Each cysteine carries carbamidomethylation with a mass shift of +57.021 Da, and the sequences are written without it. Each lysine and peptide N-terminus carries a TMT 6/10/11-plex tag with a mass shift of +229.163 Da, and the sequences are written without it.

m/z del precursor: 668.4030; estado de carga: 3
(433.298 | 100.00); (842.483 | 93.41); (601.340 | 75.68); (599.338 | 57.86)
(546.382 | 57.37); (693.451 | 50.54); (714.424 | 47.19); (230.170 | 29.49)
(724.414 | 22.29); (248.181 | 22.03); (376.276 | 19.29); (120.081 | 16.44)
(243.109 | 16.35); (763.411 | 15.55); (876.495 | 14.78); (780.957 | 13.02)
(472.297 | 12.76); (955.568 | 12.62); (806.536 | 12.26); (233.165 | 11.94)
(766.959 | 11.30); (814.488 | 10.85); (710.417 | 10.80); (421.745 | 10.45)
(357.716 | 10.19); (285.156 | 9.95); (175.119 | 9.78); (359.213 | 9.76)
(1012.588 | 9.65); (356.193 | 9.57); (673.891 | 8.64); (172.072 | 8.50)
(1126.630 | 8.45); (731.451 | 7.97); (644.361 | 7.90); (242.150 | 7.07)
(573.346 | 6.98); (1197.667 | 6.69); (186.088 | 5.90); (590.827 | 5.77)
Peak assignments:
376.28: y1 +K
433.30: y2 +G
546.38: y3 +I
693.45: y4 +F
806.54: y5 +L
359.21: b1 +E
472.30: b2 +L
601.34: b3 +E
714.42: b4 +L
842.48: b5 +Q
955.57: b6 +I
1012.59: b7 +G
1126.63: b8 +N
1197.67: b9 +A
814.49: y13-NH3²⁺
573.35: a3
172.07: internal-GN
186.09: internal-NA
242.15: internal-LQ
243.11: internal-GNA
285.16: internal-IGN
356.19: internal-IGNA
120.08: F immonium
230.17: tag ion
Leading candidate: ELELQIGNALFIGK
Confidence: 99%
Chemical formula: C87[13C]8H157N19[15N]2O25
Calculated monoisotopic mass: 2002.1869 Da
Error: +0.2 ppm
Matched intensity: 73%
Source protein: Thyroxine-binding globulin (SERPINA7, P05543)
Location: 125-138

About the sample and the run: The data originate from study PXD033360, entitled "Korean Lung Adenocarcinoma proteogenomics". The sample under study is from Homo sapiens. Sample conditions: material: lung tissue; clinical group: never-smoker lung adenocarcinoma without EGFR or ALK alteration; extract: tryptic peptides, high-pH reversed-phase fraction, global proteome; fraction: 12. The proteins were cleaved with trypsin. Fragment spectra were generated by HCD and measured on Q Exactive.